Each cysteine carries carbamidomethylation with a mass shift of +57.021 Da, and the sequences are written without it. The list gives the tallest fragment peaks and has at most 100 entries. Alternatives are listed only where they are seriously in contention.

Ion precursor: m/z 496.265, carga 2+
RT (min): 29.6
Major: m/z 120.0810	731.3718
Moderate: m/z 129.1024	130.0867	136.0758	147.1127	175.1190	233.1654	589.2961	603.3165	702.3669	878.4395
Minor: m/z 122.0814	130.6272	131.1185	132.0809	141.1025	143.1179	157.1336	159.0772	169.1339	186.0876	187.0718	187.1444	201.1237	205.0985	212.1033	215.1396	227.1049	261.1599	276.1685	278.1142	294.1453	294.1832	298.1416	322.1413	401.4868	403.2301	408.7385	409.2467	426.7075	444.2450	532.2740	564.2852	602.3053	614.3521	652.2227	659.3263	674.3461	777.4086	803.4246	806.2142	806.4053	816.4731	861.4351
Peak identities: 731.3718 = y7; 120.0810 = immonium F; 233.1654 = a2; 878.4395 = y8; 175.1190 = y1; 603.3165 = y5; 589.2961 = b6; 261.1599 = b2; 674.3461 = y6; 532.2740 = y4; 403.2301 = y3; 205.0985 = int FG
Sequences that fit:
* LFGAAEVQ[+0.9840]R: 98%
Mods: deamidation on Q8; Monoisotopic mass: 990.5134 Da; Matched intensity: 50%; Protein's organism: Homo sapiens; Order taken from the database: V7-Q8

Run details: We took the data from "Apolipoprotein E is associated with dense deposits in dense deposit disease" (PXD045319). Sample: Homo sapiens. The protease used was trypsin.